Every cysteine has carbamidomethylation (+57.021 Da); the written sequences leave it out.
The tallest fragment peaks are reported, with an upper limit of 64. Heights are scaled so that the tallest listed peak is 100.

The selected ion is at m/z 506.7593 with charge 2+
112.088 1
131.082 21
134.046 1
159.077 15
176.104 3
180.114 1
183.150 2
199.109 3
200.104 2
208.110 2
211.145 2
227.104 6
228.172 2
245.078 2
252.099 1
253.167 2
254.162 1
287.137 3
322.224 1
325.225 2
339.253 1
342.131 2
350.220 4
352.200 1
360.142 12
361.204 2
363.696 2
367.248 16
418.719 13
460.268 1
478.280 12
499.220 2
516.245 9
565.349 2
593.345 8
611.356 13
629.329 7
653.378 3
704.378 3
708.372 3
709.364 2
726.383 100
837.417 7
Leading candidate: SAQPLRPED [almost certain, 99%]
Modified residues: none | Formula: C42H69N13O16 | Calculated mass: 1011.4985 Da | Intensity explained: 81% | From protein: Programmed cell death protein 1 (PDCD1, Q15116) | Protein positions: 273-281 | Protein's organism: Homo sapiens | Order not shown by the fragments: S1-A2, P7-E8
What each peak is: {"134.046": "y1", "360.142": "y3", "516.245": "y4", "629.329": "y5", "726.383": "y6", "363.696": "y6++", "159.077": "b2", "287.137": "b3", "653.378": "b6", "245.078": "y2-H2O", "342.131": "y3-H2O", "499.220": "y4-NH3", "708.372": "y6-H2O", "837.417": "y7-NH3", "418.719": "y7-H2O++", "131.082": "a2", "183.150": "int(PL-CO)", "199.109": "int(PE-CO)", "200.104": "int(AQ)", "211.145": "int(PL)", "227.104": "int(PE)", "254.162": "int(RP)", "367.248": "int(PLR)", "593.345": "int(PLRPE)", "112.088": "imm. R-NH3"}

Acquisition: Sample source (organism): Homo sapiens. Fragmentation technique: HCD.